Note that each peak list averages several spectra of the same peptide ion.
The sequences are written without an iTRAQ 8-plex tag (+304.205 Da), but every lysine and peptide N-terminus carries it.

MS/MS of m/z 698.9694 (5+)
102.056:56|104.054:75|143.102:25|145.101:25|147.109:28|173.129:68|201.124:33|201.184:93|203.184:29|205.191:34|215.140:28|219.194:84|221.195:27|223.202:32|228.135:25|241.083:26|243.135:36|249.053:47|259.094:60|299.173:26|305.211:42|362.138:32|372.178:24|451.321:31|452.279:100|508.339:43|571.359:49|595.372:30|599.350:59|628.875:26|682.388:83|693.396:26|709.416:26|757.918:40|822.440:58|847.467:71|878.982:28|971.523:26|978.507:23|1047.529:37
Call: FFTFMSIEEINALEEEDKNSGK
Confidence in the match: very strong, 99%
Chemical formula: C135[13C]21H244N35[15N]3O49S
Calculated monoisotopic mass: 3489.8106 Da
Explained intensity: 73%
Bonds covered: 15 of 21
Source protein: Tyrosine--tRNA ligase (tyrS, P0AGJ9)
Protein positions: 274-295
Stretches of unproven order: T3-F4, S6-I10, N11-A12
Peaks accounted for: 102.056 -> imm(E), 104.054 -> imm(M), 173.129 -> internal SI-CO, 201.124 -> internal SI, 215.140 -> internal IE-CO, 228.135 -> internal IN, 241.083 -> internal EE-H2O, 243.135 -> internal IE, 259.094 -> internal EE, 299.173 -> internal INA, 305.211 -> tag ion, 372.178 -> internal IEE, 451.321 -> y1, 452.279 -> b1, 508.339 -> y2, 571.359 -> y5^2, 595.372 -> y3, 599.350 -> b2, 628.875 -> y6^2, 682.388 -> b3-H2O, 693.396 -> y7^2, 709.416 -> y4, 757.918 -> y8^2, 822.440 -> y9^2, 847.467 -> b4, 878.982 -> y10^2, 971.523 -> y12^2, 978.507 -> b5, 1047.529 -> b6-H2O

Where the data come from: The sample analysed here came from Escherichia coli. The technique used to fragment the peptides was HCD.